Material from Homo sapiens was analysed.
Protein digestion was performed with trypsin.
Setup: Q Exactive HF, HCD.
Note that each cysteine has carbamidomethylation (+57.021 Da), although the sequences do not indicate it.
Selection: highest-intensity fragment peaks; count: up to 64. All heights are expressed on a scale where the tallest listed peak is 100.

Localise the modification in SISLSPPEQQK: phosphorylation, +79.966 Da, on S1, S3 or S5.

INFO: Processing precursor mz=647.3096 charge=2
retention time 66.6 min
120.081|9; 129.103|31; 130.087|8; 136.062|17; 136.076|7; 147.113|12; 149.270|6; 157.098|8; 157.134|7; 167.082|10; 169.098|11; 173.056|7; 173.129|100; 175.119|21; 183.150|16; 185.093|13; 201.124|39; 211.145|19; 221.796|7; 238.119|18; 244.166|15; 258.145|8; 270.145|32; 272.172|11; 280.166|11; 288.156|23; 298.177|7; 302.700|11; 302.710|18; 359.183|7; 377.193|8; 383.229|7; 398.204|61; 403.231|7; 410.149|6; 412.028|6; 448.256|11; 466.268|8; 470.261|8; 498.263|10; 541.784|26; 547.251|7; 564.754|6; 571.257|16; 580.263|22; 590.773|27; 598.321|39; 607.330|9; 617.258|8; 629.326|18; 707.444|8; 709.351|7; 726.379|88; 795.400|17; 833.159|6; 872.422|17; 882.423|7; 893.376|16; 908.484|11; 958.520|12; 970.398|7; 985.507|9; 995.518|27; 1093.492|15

Site assignment: S5 (SISLS(ph)PPEQQK). Ion evidence (b3+ at 288.156 and y7+ at 893.376) fits S5, not S3. b2+ at 201.124, b3+ at 288.156 and y7+ at 893.376 will fit S5 but will not fit S1.

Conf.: 99%
Fragment annotation:
y1+	147.113
y3+	403.231
y5+	629.326
y6+	726.379
y7+	893.376
y9+	1093.492
y9++	547.251
b2+	201.124
b3+	288.156
y1-H2O+	129.103
y1-NH3+	130.087
y2-NH3+	258.145
y6-NH3+	709.351
y7-H3PO4+	795.400
y7-H3PO4++	398.204
y8-H3PO4+	908.484
y9-H3PO4+	995.518
y9-H3PO4++	498.263
b3-H2O+	270.145
b4-H2O+	383.229
b5-H3PO4+	470.261
a2+	173.129
p-H3PO4++	598.321